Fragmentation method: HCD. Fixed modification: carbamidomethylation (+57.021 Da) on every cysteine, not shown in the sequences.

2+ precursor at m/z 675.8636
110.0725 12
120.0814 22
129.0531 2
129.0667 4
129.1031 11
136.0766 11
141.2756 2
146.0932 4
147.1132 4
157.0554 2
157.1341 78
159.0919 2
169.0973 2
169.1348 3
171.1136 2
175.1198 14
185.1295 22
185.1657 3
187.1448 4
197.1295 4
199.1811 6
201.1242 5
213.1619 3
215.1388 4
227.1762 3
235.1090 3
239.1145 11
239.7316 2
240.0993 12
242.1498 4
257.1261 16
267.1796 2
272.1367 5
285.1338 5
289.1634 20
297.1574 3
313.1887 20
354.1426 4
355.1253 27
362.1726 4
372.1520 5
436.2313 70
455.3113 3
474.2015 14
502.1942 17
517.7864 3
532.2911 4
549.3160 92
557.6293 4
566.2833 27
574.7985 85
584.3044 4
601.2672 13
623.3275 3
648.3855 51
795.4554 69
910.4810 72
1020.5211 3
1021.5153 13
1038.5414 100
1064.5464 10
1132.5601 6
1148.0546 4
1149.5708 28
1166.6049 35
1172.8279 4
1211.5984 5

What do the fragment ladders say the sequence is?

For the precursor at m/z 675.8636 in charge state 2+, the neutral mass is 1349.713 Da.

Series: y; read from: C-terminus; start: water plus a proton (19.018):
y1 175.1198: +156.1020 = R
y2 289.1634: +114.0436 = N
y3 436.2313: +147.0679 = F
y4 549.3160: +113.0847 = L/I
y5 648.3855: +99.0695 = V
y6 795.4554: +147.0699 = F
y7 910.4810: +115.0256 = D
y8 1038.5414: +128.0604 = Q
y9 1166.6049: +128.0635 = Q
From: last y ion; to: whole peptide (MH+); difference: 184.12 = a gap that fits A + L/I (order open)

Reading from the N-terminal end, the b series starts at a proton (1.007):
b2 185.1295: +184.1222 = a gap that fits A + L/I (order open)
b3 313.1887: +128.0592 = Q

The steps fix [184.1222]QQDFVLFNR, where a mass stands for residues that they leave open. Read L as L or I.

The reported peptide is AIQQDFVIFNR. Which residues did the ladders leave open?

Gap 184.1222 -> AI (184.121)
The whole peptide comes to 1349.709 Da, against 1349.713 measured.

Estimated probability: 99%
Identified fragments: 120.08 = imm F; 157.13 = a2; 175.12 = y1; 185.13 = b2; 185.17 = VI-CO internal; 213.16 = VI internal; 242.15 = IQ internal; 257.13 = QQ internal; 272.14 = y2-NH3; 289.16 = y2; 313.19 = b3; 362.17 = DFV internal; 372.15 = QQD internal; 436.23 = y3; 532.29 = y4-NH3; 549.32 = y4; 574.80 = y9-H2O 2+; 648.39 = y5; 795.46 = y6; 910.48 = y7; 1021.52 = y8-NH3; 1038.54 = y8; 1149.57 = y9-NH3; 1166.60 = y9